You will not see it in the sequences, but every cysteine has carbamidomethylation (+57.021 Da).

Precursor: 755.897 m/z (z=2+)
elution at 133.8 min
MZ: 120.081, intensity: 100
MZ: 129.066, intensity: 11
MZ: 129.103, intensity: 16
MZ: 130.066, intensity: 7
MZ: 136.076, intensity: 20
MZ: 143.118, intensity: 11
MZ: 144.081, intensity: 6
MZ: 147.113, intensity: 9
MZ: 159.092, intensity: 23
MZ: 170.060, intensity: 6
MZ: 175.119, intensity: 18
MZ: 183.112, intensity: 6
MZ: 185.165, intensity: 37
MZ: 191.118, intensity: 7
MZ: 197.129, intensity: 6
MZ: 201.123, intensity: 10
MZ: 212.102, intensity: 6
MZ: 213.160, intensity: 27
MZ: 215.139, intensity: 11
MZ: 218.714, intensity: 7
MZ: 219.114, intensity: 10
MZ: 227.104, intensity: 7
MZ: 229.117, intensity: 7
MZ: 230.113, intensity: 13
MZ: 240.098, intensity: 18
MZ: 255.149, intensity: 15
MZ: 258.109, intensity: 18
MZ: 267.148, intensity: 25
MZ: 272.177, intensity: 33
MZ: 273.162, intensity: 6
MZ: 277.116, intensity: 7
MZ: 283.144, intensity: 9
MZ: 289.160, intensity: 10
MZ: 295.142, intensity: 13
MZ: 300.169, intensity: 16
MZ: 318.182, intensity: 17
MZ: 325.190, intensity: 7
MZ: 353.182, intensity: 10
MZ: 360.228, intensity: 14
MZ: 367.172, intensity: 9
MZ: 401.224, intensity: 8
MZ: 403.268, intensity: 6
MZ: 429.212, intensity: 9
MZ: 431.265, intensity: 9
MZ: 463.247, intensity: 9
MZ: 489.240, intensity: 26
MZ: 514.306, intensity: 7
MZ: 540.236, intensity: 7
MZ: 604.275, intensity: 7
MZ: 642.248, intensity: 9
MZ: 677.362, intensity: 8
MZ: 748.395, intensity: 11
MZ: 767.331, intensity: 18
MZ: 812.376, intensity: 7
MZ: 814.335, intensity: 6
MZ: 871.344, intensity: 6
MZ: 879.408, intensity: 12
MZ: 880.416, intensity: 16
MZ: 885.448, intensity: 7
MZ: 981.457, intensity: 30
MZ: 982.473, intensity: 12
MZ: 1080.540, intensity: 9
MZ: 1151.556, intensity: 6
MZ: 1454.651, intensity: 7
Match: LVFAVTIYDAENR 99%
PTMs: none
Elemental formula: C69H107N17O21
Theoretical neutral mass: 1509.7827 Da
Backbone bonds with an ion: 10 of 12
Protein match: Tellurite resistance protein (terE, B4EW71)
Protein's organism: Proteus mirabilis
Precursor neutral mass: 1509.779 Da
Explained peaks: 120.081 imm(F) | 185.165 a2 | 981.457 y8 | 213.160 b2 | 489.240 y4 | 136.076 imm(Y) | 767.331 y6 | 175.119 y1 | 318.182 internal-VFA | 880.416 y7 | 360.228 b3 | 215.139 internal-TI | 201.123 internal-VT | 219.114 internal-FA | 289.160 y2 | 431.265 b4 | 1080.540 y9 | 604.275 y5 | 191.118 internal-FA-CO | 1151.556 y10 | 403.268 a4 | 183.112 internal-VT-H2O | 197.129 internal-TI-H2O

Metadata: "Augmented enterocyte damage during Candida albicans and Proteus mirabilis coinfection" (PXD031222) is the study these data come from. Organisms in this study: Candida albicans and Proteus mirabilis HI4320. The sample: strain: HI4320; medium: KBM cell culture medium; treatment: none (unconditioned medium); time: 5 h. Cleavage enzyme: trypsin. Instrument used: Q Exactive HF.